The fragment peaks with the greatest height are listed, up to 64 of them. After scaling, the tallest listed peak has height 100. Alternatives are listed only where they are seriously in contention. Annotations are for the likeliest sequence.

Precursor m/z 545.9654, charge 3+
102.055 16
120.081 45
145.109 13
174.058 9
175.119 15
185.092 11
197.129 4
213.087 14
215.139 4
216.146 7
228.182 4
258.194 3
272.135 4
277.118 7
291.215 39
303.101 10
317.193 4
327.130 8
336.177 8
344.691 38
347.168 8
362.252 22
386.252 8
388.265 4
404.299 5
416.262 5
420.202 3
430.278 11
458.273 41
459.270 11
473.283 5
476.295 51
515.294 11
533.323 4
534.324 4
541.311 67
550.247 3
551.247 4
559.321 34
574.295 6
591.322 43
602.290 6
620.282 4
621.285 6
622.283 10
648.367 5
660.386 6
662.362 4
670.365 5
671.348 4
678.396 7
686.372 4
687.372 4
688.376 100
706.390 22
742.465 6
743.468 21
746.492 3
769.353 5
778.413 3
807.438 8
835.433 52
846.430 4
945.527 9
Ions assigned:
- 291.22: y(1) +K[+144.1021]
- 362.25: y(2) +A
- 476.30: y(3) +N
- 591.32: y(4) +D
- 688.38: y(5) +P
- 344.69: y(5)²⁺
- 216.15: b(1) +[+144.1021]-A
- 458.27: b(3) +EL
- 559.32: b(4) +T
- 706.39: b(5) +F
- 835.43: b(6) +E
- 459.27: y(3)-NH3
- 574.30: y(4)-NH3
- 670.37: y(5)-H2O
- 671.35: y(5)-NH3
- 336.18: y(5)-NH3²⁺
- 541.31: b(4)-H2O
- 317.19: a(2)
- 430.28: a(3)
- 678.40: a(5)
- 807.44: a(6)
- 185.09: PD-CO internal
- 197.13: LT-H2O internal
- 213.09: PD internal
- 215.14: LT internal
- 277.12: FE internal
- 327.13: PDN internal
- 102.06: immonium E
- 120.08: immonium F
- 145.11: intact tag
Suggested sequence: [+144.1021]-AELTFELPDNAK[+144.1021] (prob. 0.99)
Mods: an iTRAQ 4-plex tag on the N-terminus and an iTRAQ 4-plex tag on K12; Precursor error: -0.9 ppm; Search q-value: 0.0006; Protein match: Transmembrane emp24 domain-containing protein 3 (Tmed3, Q78IS1); Taxon: Mus musculus; Observed mass: 1634.874 Da; Peptide ends: one end was not made by the enzyme

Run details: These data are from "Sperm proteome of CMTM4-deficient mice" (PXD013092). The origin of the sample is Mus musculus. The digest was prepared with trypsin. Mass spectrometer: Q Exactive.